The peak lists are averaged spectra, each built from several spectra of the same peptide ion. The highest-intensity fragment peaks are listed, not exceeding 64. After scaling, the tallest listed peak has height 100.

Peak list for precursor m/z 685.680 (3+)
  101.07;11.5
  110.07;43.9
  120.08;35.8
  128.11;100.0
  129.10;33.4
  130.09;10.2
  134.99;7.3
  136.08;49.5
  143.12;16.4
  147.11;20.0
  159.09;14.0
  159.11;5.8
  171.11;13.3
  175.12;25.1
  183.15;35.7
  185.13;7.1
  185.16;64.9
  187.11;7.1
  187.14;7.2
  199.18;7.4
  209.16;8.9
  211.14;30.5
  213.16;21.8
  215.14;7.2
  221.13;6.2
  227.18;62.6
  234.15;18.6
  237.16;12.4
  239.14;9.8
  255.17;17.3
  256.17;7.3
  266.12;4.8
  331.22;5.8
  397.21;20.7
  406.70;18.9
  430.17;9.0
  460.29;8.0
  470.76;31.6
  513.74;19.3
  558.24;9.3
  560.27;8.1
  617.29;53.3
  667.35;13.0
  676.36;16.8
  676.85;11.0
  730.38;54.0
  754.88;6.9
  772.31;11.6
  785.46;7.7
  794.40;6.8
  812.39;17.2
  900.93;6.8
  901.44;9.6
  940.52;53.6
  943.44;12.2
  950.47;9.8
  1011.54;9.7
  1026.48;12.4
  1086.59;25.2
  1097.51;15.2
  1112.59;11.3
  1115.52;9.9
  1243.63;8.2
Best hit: (ac)-LVEYHQMTAPLIGYYSK, probability 0.99
Modified residues: acetylation on the N-terminus | Molecular formula: C96H143N21O27S | Share of listed intensity explained: 72% | Source protein: Adenylate kinase (adk, P69441) | Protein positions: 168-184
Assignments: immonium Q (101.07); immonium H (110.07); a1 (128.11); y1-18 (129.10); y1-17 (130.09); immonium Y (136.08); IG-28 internal (143.12); y1 (147.11); IG internal (171.11); PL-28 internal (183.15); PL internal (211.14); a2 (227.18); y2 (234.15); b2-18 (237.16); b2 (255.17); HQ internal (266.12); y3 (397.21); b6^2 (406.70); EYH internal (430.17); y8^2 (470.76); b8-18^2 (513.74); EYHQ internal (558.24); y4 (560.27); y5 (617.29); y6 (730.38); y13^2 (754.88); b6 (812.39); y15^2 (900.93); y15^2 isotope (901.44); y8 (940.52); b7 (943.44); y16^2 (950.47); y9 (1011.54); b8-18 (1026.48); b9-18 (1097.51); y10 (1112.59); b9 (1115.52); y11 (1243.63)

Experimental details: Organism(s): Escherichia coli. MS2 fragmentation method: HCD.